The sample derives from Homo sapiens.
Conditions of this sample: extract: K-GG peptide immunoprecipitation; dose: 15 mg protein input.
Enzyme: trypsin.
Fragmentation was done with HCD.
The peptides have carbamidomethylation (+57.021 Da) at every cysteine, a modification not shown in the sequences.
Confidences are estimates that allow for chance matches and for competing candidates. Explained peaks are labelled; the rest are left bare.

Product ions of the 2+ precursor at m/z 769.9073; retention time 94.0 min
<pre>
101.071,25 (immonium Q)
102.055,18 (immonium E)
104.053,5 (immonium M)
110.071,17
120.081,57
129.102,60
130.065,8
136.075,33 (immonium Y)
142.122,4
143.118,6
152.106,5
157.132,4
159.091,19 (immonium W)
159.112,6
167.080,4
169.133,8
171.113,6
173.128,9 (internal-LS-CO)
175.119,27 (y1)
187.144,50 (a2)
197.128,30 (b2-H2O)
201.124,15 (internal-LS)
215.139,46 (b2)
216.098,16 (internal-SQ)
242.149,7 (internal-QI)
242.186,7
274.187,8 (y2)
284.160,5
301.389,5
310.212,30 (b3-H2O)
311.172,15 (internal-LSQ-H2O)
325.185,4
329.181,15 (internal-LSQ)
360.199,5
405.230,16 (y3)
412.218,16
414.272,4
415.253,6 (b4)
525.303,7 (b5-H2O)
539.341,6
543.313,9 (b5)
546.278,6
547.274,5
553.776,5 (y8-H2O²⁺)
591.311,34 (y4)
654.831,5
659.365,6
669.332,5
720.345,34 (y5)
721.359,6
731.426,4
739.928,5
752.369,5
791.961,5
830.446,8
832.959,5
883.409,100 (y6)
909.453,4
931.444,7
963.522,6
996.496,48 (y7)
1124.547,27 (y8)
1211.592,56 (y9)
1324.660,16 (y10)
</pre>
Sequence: LTLSQIYEWMVR
Certainty: very strong, 99%
Explained intensity: 70%; Backbone bonds with an ion: 10 of 11; Protein: Forkhead box protein O3 (FOXO3, O43524); Residues: 178-189; Protein's organism: Homo sapiens; Observed mass: 1537.800 Da